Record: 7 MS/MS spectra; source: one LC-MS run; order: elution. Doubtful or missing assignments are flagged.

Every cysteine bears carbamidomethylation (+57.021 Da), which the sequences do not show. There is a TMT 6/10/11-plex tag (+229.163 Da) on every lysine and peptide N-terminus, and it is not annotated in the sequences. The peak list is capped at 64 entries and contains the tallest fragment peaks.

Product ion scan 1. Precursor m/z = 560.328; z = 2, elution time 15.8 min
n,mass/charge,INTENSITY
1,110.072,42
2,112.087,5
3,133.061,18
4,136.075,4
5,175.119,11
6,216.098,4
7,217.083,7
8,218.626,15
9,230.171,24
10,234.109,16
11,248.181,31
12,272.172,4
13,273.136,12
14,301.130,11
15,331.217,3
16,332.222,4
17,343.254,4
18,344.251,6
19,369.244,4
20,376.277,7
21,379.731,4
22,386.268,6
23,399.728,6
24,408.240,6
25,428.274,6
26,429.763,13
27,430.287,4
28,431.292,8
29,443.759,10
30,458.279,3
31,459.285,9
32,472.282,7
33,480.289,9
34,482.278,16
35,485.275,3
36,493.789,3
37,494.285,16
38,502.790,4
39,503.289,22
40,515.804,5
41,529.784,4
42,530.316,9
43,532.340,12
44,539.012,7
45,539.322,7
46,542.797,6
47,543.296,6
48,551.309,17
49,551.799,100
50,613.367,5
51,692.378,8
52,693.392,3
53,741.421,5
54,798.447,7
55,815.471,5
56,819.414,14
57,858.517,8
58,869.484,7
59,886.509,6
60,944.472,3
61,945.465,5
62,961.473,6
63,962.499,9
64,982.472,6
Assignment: IAYDRPR
ID confidence: 90%
Calculated monoisotopic mass: 1118.6399 Da; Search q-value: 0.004; Order taken from the database: A2-Y3
Interpreted peaks: 230.171 is tag ion; 175.119 is y1; 692.378 is b4; 543.296 is y4; 428.274 is y3; 112.087 is imm R-NH3; 272.172 is y2; 136.075 is imm Y; 343.254 is b1

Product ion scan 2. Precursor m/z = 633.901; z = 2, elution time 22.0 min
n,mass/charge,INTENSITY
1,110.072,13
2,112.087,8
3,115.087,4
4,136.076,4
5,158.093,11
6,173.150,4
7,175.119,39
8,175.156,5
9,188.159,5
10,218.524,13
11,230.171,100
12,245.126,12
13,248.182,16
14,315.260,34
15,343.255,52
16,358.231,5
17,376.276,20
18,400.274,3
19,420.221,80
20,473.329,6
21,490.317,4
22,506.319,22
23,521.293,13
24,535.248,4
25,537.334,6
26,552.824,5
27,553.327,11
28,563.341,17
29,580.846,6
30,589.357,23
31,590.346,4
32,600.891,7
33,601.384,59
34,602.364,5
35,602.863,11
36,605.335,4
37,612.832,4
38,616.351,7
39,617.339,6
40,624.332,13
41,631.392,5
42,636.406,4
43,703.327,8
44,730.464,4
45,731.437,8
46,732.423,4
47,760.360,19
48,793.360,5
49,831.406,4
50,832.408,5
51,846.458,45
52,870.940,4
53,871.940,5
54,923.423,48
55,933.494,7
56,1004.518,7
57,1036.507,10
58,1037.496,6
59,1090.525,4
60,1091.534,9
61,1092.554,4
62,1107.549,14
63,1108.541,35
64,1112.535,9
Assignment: GLHVGTPK
ID confidence: 80%
Next best: LGHVGTPK (prob. 10%)
The order of two neighbouring residues is in doubt.
Interpreted peaks for the leading candidate: 230.171 is tag ion; 376.276 is y1; 110.072 is imm H; 473.329 is y2; 537.334 is b3; 631.392 is y4; 730.464 is y5; 636.406 is b4; 400.274 is b2
Probable co-eluting peptide: IYGPADSASR [z=2] - 175.119 is y1; 420.221 is y4; 506.319 is b2; 535.248 is y5; 563.341 is b3; 760.360 is y8; 846.458 is b6; 923.423 is y9; 933.494 is b7; 1004.518 is b8

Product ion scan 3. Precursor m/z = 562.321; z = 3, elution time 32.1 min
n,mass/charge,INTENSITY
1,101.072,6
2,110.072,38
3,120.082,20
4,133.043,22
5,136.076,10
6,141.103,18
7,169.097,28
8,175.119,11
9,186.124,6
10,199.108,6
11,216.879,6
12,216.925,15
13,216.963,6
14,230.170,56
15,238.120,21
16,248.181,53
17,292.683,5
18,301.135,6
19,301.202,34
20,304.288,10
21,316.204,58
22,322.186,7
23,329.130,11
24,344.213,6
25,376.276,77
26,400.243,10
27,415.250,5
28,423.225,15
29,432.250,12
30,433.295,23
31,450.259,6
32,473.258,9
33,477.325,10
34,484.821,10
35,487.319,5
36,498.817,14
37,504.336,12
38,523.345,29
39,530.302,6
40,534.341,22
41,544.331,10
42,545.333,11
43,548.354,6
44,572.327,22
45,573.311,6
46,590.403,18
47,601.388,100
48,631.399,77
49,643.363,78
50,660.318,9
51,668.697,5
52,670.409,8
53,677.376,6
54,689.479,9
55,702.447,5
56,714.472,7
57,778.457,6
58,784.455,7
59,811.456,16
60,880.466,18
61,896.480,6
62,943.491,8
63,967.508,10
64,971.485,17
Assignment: ENVAPACLPQK
ID confidence: 98%
Calculated monoisotopic mass: 1683.9384 Da; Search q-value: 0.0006; Order taken from the database: E1-N2, P5-A6
Interpreted peaks: 601.388 is y3; 643.363 is b4; 376.276 is y1; 230.170 is tag ion; 301.202 is y3^2; 572.327 is b3; 133.043 is imm C(cam); 971.485 is b7; 811.456 is b6; 504.336 is y2; 329.130 is internal PAC; 544.331 is a3; 473.258 is b2; 943.491 is a7; 714.472 is y4; 101.072 is imm Q; 292.683 is y3-NH3^2

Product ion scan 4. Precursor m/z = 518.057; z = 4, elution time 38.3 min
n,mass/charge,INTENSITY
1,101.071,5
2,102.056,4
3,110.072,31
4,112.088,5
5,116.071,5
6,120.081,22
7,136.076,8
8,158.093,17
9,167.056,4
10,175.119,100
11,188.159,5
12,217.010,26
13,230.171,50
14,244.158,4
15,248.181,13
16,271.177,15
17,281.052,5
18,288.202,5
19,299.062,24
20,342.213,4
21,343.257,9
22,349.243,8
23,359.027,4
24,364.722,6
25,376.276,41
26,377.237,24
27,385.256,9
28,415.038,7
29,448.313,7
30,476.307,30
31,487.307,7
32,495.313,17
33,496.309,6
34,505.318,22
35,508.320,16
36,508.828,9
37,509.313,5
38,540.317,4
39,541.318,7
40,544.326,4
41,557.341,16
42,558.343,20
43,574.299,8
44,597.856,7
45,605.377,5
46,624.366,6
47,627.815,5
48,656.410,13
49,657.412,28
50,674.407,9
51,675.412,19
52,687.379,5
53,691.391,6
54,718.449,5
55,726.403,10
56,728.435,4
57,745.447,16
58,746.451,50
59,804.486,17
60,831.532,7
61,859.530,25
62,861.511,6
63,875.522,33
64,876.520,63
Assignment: VVTQITVHSAEGLEK
ID confidence: 90%
Calculated monoisotopic mass: 2068.1934 Da; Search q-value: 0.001; Order taken from the database: V1-Q4, I5-S9, A10-G12
Interpreted peaks: 230.171 is tag ion; 376.276 is y1; 110.072 is imm H; 657.412 is b4; 505.318 is y2; 726.403 is b12^2; 487.307 is y2-H2O; 597.856 is b9^2; 624.366 is b10-H2O^2; 101.071 is imm Q; 102.056 is imm E; 244.158 is y2-H2O^2

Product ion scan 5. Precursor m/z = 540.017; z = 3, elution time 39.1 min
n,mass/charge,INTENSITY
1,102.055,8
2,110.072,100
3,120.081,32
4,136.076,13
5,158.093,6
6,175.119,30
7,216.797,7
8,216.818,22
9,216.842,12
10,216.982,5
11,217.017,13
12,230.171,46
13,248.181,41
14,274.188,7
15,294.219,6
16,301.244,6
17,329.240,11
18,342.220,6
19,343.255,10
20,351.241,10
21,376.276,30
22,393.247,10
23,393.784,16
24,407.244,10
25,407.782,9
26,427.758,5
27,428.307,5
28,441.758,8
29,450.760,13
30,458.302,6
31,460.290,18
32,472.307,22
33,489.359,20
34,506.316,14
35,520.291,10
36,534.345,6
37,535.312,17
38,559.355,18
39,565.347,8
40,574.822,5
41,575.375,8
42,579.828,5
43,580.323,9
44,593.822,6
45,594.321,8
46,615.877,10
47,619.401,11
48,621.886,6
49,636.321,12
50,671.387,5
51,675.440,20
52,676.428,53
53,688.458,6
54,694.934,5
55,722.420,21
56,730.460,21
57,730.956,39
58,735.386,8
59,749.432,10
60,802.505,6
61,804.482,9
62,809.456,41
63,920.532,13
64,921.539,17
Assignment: KNIEWLK
ID confidence: 90%
Calculated monoisotopic mass: 1617.0222 Da; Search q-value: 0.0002; Order taken from the database: none
Interpreted peaks: 230.171 is tag ion; 376.276 is y1; 472.307 is b4^2; 675.440 is y3; 489.359 is y2; 351.241 is b2^2; 407.782 is b3^2; 804.482 is y4; 565.347 is b5^2; 102.055 is imm E; 294.219 is b1^2; 534.345 is precursor-NH3^3; 621.886 is b6^2

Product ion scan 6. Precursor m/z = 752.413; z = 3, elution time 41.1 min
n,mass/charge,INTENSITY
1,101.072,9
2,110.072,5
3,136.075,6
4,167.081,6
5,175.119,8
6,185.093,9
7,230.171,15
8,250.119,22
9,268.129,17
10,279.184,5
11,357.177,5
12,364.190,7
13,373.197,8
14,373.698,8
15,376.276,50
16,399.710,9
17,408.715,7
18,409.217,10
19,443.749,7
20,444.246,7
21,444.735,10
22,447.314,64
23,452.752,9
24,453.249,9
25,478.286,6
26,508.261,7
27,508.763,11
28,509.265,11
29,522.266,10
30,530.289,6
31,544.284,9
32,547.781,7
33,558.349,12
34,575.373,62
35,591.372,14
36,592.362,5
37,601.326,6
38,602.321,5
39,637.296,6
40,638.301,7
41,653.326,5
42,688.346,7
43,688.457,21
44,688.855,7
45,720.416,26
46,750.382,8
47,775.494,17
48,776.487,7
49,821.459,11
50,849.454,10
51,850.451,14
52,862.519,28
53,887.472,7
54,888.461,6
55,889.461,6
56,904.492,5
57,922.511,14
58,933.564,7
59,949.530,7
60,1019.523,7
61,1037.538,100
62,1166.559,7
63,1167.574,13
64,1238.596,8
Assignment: TFIETTDPSTASSLQAK
ID confidence: 99%
Calculated monoisotopic mass: 2254.2098 Da; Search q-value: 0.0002; Order taken from the database: T1-F2, P8-T10
Interpreted peaks: 1037.538 is b7; 447.314 is y2; 575.373 is y3; 376.276 is y1; 862.519 is y6; 720.416 is b4; 688.457 is y4; 775.494 is y5; 230.171 is tag ion; 591.372 is b3; 922.511 is b6; 558.349 is y3-NH3; 821.459 is b5; 185.093 is internal PS; 101.072 is imm Q; 933.564 is y7; 1019.523 is b7-H2O; 167.081 is internal PS-H2O; 478.286 is b2; 904.492 is b6-H2O; 357.177 is internal PSTA
Probable co-eluting peptide: YHAGSAAQAGCVVLDEAFR [z=3] - 175.119 is y1; 522.266 is y4; 530.289 is b2; 637.296 is y5; 750.382 is y6; 849.454 is y7

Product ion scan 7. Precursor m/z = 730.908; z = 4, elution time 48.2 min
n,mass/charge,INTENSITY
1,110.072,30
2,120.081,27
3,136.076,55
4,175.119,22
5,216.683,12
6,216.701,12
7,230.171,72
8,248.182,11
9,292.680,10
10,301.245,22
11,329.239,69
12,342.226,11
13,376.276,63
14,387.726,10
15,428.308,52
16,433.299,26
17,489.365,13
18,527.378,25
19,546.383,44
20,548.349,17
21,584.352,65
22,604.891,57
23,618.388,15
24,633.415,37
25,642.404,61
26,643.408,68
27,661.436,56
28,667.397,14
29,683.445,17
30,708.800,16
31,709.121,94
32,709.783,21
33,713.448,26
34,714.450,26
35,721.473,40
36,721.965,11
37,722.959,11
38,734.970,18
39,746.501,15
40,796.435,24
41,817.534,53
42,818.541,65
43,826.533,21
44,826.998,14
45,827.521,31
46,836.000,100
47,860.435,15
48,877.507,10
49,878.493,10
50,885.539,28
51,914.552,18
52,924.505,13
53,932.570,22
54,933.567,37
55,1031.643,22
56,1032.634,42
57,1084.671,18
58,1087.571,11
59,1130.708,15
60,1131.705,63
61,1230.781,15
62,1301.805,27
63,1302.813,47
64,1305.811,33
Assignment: LKPNPSLLFSDVYQEM(ox)PAQLR
ID confidence: 90%
Calculated monoisotopic mass: 2919.5934 Da; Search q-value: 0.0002; Order taken from the database: L1-S6, S10-D11, Y13-Q14, E15-M16, P17-L20
Interpreted peaks: 836.000 is b11^2; 230.171 is tag ion; 584.352 is y5; 604.891 is b7^2; 661.436 is b8^2; 136.076 is imm Y; 885.539 is b12^2; 120.081 is imm F; 796.435 is y7-CH4SO; 175.119 is y1; 734.970 is b9^2; 548.349 is b6^2; 860.435 is y7; 826.998 is b11-H2O^2; 292.680 is y5^2
Probable co-eluting peptide: VVVDALSGLK [z=2] - 376.276 is y1; 428.308 is b2; 489.365 is y2; 527.378 is b3; 546.383 is y3; 633.415 is y4; 642.404 is b4; 746.501 is y5; 817.534 is y6; 932.570 is y7; 1130.708 is y9

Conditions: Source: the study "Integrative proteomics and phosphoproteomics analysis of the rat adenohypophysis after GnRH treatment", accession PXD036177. Sample origin: Rattus norvegicus. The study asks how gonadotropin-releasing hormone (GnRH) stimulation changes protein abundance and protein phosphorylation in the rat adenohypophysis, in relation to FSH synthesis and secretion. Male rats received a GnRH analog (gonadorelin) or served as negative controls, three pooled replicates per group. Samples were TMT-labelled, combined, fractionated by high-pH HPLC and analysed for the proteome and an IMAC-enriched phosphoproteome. Sample conditions: material: adenohypophysis; multiplexed conditions: negative control and GnRH (gonadorelin) treated. Peptides were produced with trypsin as the protease. Fragment spectra were generated by HCD and measured on Q Exactive HF.